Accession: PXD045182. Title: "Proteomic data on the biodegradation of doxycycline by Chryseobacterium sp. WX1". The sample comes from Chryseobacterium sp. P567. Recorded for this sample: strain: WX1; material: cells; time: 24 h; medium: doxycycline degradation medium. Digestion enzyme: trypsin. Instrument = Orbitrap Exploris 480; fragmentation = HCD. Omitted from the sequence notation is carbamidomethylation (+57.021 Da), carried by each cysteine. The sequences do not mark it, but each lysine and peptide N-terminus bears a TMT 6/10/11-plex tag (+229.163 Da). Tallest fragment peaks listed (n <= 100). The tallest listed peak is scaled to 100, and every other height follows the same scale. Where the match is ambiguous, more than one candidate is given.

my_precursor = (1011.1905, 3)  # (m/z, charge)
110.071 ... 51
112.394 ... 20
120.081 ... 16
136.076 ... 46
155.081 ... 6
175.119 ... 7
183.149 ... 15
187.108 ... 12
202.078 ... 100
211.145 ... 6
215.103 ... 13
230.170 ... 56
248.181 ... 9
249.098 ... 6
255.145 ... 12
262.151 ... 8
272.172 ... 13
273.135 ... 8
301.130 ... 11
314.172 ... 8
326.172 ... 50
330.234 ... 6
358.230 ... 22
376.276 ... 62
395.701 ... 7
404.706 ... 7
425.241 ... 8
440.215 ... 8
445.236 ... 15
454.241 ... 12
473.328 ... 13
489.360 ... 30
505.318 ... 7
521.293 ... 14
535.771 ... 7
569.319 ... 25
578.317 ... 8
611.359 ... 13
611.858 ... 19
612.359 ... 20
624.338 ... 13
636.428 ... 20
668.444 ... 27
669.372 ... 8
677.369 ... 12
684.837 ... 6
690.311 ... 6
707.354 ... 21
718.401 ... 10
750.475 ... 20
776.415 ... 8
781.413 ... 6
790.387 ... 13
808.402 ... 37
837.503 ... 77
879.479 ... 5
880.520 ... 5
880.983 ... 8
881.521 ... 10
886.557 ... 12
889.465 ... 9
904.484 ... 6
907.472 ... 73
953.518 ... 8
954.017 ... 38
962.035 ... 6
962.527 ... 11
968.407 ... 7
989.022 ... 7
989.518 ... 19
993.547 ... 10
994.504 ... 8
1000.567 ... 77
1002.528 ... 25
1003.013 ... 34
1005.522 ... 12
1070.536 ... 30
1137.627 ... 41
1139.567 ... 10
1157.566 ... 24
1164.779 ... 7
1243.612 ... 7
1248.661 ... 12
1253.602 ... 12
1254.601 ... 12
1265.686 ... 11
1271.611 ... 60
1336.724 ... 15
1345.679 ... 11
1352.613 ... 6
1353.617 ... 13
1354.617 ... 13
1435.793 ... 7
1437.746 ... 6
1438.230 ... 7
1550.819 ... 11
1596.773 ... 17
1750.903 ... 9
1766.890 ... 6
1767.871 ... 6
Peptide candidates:
  QYGETVYSNPIDVAQHYSNFLK (prob. 99%)
Modifications: only the fixed ones
Chemical formula: C133[13C]8H209N31[15N]2O41
Precursor error: +0.1 ppm
Protein: Bifunctional metallophosphatase/5'-nucleotidase (EG352_19580, A0AAD0Z2K4)
Residues: 191-212
Precursor neutral mass: 3030.550 Da
Residues whose order the peaks leave open: P10-I11
Peaks accounted for:
1000.567 y6
837.503 y5
907.472 b6
376.276 y1
1271.611 b9
230.170 cleaved tag
110.071 imm H
326.172 int PID
136.076 imm Y
1137.627 y7
808.402 b5
1070.536 b7
489.360 y2
569.319 y7^2+
1157.566 b8
358.230 b1
707.354 b4
750.475 y4
636.428 y3
1596.773 b12
120.081 imm F
1336.724 y9
183.149 int PI-28
521.293 b2
624.338 y8-18^2+
790.387 b5-18
215.103 int DV
1254.601 b9-18 isotope
187.108 int DV-28
1253.602 b9-18
1005.522 precursor-17^3+
1248.661 y8-17
301.130 int HY
1265.686 y8
1550.819 y11
1139.567 b8-18
718.401 y10^2+
889.465 b6-18
440.215 int NPID
880.983 y13^2+
578.317 b3
273.135 int HY-28
425.241 int PIDV
1243.612 a9
1435.793 y10
211.145 int PI
330.234 a1
1766.890 b14
879.479 a6